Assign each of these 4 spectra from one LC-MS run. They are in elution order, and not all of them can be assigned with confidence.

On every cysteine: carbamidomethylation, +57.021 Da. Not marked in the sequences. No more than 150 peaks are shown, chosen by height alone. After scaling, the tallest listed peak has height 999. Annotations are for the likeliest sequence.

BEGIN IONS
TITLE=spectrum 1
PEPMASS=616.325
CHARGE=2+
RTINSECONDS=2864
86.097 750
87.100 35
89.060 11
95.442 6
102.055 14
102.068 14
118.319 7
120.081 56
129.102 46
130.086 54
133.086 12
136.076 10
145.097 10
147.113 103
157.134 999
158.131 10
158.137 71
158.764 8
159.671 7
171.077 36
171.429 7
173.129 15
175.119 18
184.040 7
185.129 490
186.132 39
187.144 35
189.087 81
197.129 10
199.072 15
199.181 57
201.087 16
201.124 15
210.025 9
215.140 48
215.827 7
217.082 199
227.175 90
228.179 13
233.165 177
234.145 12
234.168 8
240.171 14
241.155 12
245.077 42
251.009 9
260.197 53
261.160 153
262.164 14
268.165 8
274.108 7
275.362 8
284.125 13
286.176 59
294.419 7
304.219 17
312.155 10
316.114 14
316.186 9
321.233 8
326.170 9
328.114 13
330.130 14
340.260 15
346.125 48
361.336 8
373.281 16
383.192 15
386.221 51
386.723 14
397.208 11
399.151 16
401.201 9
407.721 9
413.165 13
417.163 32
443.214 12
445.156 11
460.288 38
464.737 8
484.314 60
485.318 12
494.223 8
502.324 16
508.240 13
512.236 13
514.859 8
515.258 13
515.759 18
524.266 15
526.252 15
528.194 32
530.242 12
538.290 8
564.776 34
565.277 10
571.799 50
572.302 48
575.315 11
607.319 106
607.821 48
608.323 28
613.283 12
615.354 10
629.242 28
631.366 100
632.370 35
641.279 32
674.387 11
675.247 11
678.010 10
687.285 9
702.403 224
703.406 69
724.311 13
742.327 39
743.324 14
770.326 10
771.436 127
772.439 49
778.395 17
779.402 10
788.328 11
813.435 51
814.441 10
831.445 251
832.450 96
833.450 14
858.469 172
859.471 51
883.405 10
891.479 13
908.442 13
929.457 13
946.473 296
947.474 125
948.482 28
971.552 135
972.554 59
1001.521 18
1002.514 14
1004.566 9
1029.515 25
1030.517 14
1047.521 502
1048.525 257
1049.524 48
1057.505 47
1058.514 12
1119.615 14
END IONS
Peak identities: none made
Putative peptide: no confident match
Measured neutral mass: 1230.635 Da
Part of the spectrum fits: IFISPVDSVVR (2+, m/z 616.36): 175.119 is y1, 261.160 is b2, 460.288 is y4, 575.315 is y5, 674.387 is y6, 771.436 is y7, 858.469 is y8, 971.552 is y9

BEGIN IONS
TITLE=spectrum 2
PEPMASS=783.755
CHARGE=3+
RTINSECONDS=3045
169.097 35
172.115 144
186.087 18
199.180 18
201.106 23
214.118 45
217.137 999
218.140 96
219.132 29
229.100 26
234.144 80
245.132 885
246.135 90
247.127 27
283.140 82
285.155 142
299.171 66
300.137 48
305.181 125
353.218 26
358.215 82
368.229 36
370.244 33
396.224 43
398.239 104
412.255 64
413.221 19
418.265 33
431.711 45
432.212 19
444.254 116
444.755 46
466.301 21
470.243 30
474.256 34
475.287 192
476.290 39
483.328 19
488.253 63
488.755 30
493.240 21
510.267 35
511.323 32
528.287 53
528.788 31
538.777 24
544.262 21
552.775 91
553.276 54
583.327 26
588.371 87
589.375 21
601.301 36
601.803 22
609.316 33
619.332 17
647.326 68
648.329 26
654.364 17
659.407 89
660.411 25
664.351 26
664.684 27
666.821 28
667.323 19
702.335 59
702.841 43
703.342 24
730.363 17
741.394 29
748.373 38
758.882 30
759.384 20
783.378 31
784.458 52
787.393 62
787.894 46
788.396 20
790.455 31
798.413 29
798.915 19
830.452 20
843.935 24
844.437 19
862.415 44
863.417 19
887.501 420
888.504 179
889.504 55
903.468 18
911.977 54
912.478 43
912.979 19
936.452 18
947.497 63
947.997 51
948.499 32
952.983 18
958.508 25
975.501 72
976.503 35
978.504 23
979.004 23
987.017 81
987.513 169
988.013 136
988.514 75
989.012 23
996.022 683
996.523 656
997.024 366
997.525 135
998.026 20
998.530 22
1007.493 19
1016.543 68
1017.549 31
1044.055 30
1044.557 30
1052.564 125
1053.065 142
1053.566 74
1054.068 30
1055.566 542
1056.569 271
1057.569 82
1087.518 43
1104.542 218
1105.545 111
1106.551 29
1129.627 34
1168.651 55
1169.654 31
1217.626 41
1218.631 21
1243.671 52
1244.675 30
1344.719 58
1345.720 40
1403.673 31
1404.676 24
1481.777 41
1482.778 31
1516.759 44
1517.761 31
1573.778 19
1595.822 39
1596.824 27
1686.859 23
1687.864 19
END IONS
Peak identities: none made
Putative peptide: no peptide assigned
Measured neutral mass: 2348.243 Da

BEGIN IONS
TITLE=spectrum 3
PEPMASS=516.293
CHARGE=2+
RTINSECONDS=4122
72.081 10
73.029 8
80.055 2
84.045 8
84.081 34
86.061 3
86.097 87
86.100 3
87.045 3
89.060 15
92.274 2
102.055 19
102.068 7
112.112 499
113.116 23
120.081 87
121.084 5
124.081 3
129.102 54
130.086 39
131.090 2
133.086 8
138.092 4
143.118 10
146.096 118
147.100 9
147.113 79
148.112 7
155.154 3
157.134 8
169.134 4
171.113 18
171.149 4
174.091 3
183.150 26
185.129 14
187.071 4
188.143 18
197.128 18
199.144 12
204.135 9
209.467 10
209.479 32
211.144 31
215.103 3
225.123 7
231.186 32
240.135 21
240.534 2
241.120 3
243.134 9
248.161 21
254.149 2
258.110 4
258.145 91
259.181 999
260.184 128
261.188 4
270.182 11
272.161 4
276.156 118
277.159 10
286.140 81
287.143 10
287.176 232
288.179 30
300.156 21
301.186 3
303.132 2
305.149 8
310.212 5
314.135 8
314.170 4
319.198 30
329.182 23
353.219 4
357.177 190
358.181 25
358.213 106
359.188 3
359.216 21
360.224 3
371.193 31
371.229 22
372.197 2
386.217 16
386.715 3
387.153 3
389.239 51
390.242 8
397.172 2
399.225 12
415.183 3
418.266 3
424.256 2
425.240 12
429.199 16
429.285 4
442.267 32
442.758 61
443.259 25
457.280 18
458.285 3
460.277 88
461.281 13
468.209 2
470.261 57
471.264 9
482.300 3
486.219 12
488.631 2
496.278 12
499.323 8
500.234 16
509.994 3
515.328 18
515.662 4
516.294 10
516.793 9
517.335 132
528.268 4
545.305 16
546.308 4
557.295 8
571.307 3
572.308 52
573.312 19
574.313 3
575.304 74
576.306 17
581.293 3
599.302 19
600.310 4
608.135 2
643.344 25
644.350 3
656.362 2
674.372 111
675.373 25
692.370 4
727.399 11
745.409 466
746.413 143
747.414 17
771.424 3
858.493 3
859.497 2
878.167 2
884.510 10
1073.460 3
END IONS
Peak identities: none made
Putative peptide: no reliable match
Measured neutral mass: 1030.571 Da

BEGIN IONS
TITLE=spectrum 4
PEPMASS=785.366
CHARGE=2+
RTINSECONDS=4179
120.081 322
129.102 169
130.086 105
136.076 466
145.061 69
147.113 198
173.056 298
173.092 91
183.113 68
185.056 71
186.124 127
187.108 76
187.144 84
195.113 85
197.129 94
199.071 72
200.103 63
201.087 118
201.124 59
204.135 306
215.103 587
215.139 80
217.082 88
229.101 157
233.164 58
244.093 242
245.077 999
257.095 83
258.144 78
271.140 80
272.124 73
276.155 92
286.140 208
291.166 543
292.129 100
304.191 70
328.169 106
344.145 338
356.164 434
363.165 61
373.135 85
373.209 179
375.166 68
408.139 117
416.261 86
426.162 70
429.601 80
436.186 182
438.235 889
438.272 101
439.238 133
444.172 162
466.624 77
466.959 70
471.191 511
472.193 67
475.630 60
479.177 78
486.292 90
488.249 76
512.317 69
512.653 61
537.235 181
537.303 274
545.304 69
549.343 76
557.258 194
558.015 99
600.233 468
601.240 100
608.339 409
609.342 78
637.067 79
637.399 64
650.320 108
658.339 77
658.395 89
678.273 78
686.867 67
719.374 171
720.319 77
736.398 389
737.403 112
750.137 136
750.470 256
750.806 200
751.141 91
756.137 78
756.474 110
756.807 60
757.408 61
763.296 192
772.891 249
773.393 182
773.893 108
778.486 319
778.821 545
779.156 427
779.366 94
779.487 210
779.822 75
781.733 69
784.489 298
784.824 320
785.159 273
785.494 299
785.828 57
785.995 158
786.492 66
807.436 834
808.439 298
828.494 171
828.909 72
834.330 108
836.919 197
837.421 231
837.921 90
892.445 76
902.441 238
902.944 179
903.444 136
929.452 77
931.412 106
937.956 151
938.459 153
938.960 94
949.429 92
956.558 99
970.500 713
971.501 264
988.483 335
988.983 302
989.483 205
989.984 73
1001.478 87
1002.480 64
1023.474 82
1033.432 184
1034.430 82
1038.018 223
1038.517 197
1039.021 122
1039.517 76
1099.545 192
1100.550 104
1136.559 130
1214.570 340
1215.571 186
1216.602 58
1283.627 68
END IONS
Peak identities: none made
Putative peptide: unidentified
Measured neutral mass: 1568.717 Da
Part of the spectrum fits: NVGAGMTGGLAYFLDEVGDLPEK (3+, m/z 785.05): 147.113 is y1, 271.140 is b3, 276.155 is y2, 373.209 is y3, 486.292 is y4, 658.339 is y6, 757.408 is y7, 929.452 is b11, 1001.478 is y9

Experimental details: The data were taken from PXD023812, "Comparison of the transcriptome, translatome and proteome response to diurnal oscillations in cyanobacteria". The sample derives from Synechocystis sp. PCC 6803 substr. GT-I. Sample details: strain: PCC 6803 substrain GT-I; material: cells; medium: BG-11; setting: turbidostat photobioreactor, artificial day-night light regime, 7% CO2. Protease for the digest: trypsin. How were the spectra acquired? On Q Exactive HF, using HCD.